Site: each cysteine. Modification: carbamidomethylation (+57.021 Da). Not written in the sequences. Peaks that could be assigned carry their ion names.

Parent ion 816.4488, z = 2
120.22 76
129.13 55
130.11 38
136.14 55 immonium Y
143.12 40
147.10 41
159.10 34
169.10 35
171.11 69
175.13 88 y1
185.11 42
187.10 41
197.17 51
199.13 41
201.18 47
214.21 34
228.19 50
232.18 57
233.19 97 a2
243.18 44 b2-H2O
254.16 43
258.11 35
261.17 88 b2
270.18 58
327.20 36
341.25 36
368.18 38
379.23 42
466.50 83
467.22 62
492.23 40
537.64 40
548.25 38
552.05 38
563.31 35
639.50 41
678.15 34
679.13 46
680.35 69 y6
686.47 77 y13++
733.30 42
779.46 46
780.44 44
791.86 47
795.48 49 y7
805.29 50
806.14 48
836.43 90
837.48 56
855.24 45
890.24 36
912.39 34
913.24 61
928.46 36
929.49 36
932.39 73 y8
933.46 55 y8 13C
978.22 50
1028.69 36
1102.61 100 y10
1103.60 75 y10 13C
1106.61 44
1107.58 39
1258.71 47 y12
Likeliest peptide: FLLGVGIHDITAGYR [almost certain]
Modified residues: none; Molecular formula: C76H118N20O20; Theoretical neutral mass: 1630.8831 Da; Error: -0.0 ppm; Protein's organism: Mycolicibacterium smegmatis; Measured neutral mass: 1630.883 Da

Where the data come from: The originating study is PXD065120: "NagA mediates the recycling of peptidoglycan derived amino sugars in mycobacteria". Taxonomy: Mycolicibacterium smegmatis. The sample: material: whole cells; medium: Middlebrook 7H9; time: mid-exponential phase (OD600 0.8); genotype: wild type. Proteins were cut into peptides with trypsin. Data were collected on Orbitrap Fusion. Low-resolution MS/MS; allow 0.5 m/z on fragment masses.